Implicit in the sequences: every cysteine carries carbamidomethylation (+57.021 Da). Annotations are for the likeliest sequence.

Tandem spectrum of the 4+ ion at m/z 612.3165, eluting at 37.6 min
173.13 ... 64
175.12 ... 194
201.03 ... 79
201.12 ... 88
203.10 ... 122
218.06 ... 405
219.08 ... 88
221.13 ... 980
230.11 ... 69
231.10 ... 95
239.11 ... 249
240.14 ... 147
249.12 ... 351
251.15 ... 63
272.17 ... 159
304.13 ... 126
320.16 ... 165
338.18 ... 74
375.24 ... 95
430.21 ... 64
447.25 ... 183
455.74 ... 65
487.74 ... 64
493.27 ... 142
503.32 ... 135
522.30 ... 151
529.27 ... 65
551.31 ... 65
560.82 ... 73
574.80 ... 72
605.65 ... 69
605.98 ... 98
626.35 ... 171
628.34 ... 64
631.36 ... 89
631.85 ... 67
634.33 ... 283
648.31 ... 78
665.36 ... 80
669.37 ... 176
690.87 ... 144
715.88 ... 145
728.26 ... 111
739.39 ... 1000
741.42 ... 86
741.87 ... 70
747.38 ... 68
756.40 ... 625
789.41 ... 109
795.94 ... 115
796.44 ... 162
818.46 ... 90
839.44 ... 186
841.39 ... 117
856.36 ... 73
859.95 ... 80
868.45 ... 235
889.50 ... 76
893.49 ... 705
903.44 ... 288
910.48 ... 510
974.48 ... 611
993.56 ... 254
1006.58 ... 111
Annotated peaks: 739.39 y(12)++, 239.11 b(2), 175.12 y(1), 626.35 y(10)++, 796.44 y(13)++ M+1, 690.87 y(11)++, 493.27 y(12)+++, 503.32 y(8)++, 795.94 y(13)++, 338.18 b(3), 856.36 b(7), 560.82 y(9)++
Suggested sequence: THVDCDKLPEMDLSLFITRR, probability 90%
Modified residues: only the fixed ones
Chemical formula: C105H172N30O33S2
Calculated mass: 2445.2145 Da
Error: +9.2 ppm
Intensity explained: 21%
Backbone bonds with an ion: 9 of 19
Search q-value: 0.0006
Protein match: Peroxidase (PMEA_00003783, A0AAU9WDK4)
Location: 752-771
Precursor neutral mass: 2445.237 Da
Likely interfering peptide: TFAM(+15.99)SFFTVR [z=2] - 249.12 b(2), 320.16 b(3), 522.30 y(4), 669.37 y(5), 756.40 y(6), 903.44 y(7), 974.48 y(8)

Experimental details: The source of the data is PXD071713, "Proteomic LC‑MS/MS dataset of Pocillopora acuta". The sample was obtained from Pocillopora acuta. Recorded for this sample: material: whole larvae (pool of 10); time: planula larva. The peptides result from digestion with trypsin. Spectra from Q Exactive HF, fragmentation method HCD.